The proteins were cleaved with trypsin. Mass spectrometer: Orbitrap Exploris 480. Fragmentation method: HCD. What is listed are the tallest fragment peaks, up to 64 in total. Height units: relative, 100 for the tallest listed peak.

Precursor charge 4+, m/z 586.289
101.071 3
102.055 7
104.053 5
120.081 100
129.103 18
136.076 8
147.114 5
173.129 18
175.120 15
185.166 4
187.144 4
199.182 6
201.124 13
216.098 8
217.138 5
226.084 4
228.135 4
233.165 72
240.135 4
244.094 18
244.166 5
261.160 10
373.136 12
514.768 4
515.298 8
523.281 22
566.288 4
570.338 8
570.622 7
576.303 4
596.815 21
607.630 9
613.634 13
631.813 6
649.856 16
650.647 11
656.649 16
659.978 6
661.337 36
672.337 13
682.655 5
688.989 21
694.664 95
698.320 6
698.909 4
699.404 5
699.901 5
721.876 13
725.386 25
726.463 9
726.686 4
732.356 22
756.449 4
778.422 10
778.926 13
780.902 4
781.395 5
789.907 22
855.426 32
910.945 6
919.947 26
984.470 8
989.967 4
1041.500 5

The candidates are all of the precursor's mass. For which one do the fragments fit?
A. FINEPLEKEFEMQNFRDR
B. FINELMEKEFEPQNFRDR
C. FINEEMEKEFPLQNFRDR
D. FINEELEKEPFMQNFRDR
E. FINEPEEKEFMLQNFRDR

C - FINEEMEKEFPLQNFRDR. Tally of matched b and y ions: 9 for A, 9 for B, 16 for C, 11 for D and 9 for E.

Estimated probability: 0.99
Fragment annotation:
175.120 → y1+
523.281 → y8++
596.815 → y9++
661.337 → y10++
725.386 → y11++
789.907 → y12++
855.426 → y13++
570.622 → y13+++
919.947 → y14++
613.634 → y14+++
984.470 → y15++
656.649 → y15+++
1041.500 → y16++
694.664 → y16+++
732.356 → y17+++
261.160 → b2+
514.768 → y8-NH3++
780.902 → y12-H2O++
781.395 → y12-NH3++
910.945 → y14-H2O++
233.165 → a2+
216.098 → internal NE-CO
226.084 → internal NE-H2O
228.135 → internal IN
244.094 → internal NE
373.136 → internal NEE
101.071 → immonium Q
102.055 → immonium E
104.053 → immonium M
120.081 → immonium F